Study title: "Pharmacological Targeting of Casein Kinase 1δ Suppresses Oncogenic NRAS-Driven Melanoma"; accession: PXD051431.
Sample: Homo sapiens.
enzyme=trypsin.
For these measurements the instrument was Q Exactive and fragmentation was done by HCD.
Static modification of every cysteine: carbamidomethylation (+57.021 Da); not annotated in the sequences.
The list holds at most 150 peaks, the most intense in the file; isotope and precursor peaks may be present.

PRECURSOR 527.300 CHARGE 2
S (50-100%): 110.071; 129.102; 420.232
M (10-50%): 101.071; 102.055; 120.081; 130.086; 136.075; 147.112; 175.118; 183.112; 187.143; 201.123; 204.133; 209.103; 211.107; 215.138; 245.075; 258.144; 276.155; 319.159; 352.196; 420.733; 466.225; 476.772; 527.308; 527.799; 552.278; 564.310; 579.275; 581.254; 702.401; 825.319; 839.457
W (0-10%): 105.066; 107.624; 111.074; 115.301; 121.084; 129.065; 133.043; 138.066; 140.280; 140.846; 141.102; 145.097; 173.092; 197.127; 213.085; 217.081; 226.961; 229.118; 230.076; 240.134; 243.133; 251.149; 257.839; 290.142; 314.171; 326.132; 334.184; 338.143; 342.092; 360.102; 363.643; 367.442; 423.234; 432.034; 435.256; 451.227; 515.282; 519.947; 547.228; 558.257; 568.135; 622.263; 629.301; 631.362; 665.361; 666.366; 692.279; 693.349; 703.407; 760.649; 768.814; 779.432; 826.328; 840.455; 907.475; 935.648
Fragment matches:
147.112 → y1+
276.155 → y2+
631.362 → y5+
702.401 → y6+
839.457 → y7+
420.232 → y7++
476.772 → y8++
215.138 → b2+
352.196 → b3+
423.234 → b4+
552.278 → b5+
665.361 → b6+
907.475 → b8+
129.102 → y1-H2O+
130.086 → y1-NH3+
258.144 → y2-H2O+
197.127 → b2-H2O+
334.184 → b3-H2O+
187.143 → a2+
209.103 → int(HA)
243.133 → int(Q[+0.9840]I)
251.149 → int(LH)
314.171 → int(AQ[+0.9840]I)
338.143 → int(HAQ[+0.9840])
451.227 → int(LHAQ[+0.9840])
102.055 → immonium E
110.071 → immonium H
111.074 → immonium H isotope
420.733 → y7++ isotope
666.366 → b6+ isotope
703.407 → y6+ isotope
840.455 → y7+ isotope
Best hit: TLHAQ[+0.9840]IIEK (confidence 0.99)
Mods: deamidation on Q5; Calculated monoisotopic mass: 1052.5866 Da; Explained intensity: 54%; Backbone bonds with an ion: 8 of 8; Protein: Angiomotin (AMOT, Q4VCS5); Residues: 750-758; Taxon: Homo sapiens; Precursor neutral mass: 1052.585 Da